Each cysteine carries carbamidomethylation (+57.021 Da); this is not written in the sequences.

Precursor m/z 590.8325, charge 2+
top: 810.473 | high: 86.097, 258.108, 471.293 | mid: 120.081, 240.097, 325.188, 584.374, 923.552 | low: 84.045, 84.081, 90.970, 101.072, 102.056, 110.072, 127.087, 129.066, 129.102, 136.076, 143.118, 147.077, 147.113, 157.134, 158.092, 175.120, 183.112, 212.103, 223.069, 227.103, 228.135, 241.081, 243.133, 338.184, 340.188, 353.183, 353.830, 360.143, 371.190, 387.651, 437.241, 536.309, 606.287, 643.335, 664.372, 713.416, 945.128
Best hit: EQLPELPVQK
ID confidence: very high
Mods: none; Formula: C53H89N13O17; Calculated monoisotopic mass: 1179.6499 Da; Error: +0.4 ppm; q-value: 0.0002; Protein's organism: Pseudomonas aeruginosa; Residues the ladder does not order: E1-Q2, P7-Q9
Ion assignments: 147.113 is y1, 471.293 is y4, 584.374 is y5, 713.416 is y6, 810.473 is y7, 923.552 is y8, 258.108 is b2, 371.190 is b3, 129.102 is y1-H2O, 240.097 is b2-H2O, 241.081 is b2-NH3, 353.183 is b3-H2O, 102.056 is a1, 227.103 is PE internal, 228.135 is VQ internal, 243.133 is EL internal, 325.188 is PVQ internal, 340.188 is LPE internal, 437.241 is PELP internal, 536.309 is PELPV internal, 84.045 is Imm-E-H2O, 84.081 is Imm-K-NH3, 86.097 is Imm-L/I, 101.072 is Imm-Q

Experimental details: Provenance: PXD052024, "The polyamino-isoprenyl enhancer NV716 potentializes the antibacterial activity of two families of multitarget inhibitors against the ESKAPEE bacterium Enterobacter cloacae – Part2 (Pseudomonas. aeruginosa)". Taxon: Pseudomonas aeruginosa BWHPSA046. Sample conditions: strain: PAO1; material: total cell lysate; extract: streptavidin enrichment of desthiobiotin-clicked proteins. The sample was digested using trypsin. Analysis was carried out on Q Exactive Plus. Fragment peaks have been charge-reduced to 1+ wherever their charge could be determined.